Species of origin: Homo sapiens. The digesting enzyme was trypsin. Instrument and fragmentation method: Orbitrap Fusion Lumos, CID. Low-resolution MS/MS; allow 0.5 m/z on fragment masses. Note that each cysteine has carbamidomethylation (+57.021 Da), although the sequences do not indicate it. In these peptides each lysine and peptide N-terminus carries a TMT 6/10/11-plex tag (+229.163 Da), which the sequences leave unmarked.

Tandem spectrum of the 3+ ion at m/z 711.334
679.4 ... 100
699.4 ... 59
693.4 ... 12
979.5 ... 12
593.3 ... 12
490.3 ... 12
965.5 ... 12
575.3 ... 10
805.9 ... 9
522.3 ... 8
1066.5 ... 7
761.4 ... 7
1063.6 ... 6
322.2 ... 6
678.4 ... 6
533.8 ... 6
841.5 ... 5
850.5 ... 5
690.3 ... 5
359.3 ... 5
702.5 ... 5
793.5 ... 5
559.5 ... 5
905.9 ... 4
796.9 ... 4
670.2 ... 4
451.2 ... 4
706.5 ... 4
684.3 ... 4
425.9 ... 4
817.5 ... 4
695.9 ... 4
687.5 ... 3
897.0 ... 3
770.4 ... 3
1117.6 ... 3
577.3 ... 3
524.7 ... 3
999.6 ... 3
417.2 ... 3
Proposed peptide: VMNM[+15.9949]EESTN[+0.9840]GSLAAEFR 0.55; VM[+15.9949]NMEESTN[+0.9840]GSLAAEFR 0.40
Too few site-determining ions to place the modification firmly.
Protein match: Signal transducer and activator of transcription 1-alpha/beta (STAT1, P42224)
Protein positions: 389-405
Organism: Homo sapiens
Measured neutral mass: 2130.980 Da
Peak assignments, assuming the first: 693.4 = a4 | 979.5 = b6 or b16²⁺ | 593.3 = y5 | 490.3 = b6²⁺ | 965.5 = y9 | 575.3 = y5-H2O or b8-H2O²⁺ | 805.9 = b13²⁺ | 522.3 = y4 | 761.4 = b12-H2O²⁺ | 322.2 = y2 | 841.5 = b14²⁺ | 793.5 = y7 | 905.9 = b15²⁺ | 796.9 = b13-H2O²⁺ | 451.2 = y3 | 897.0 = b15-H2O²⁺ | 770.4 = b12²⁺ | 577.3 = y11²⁺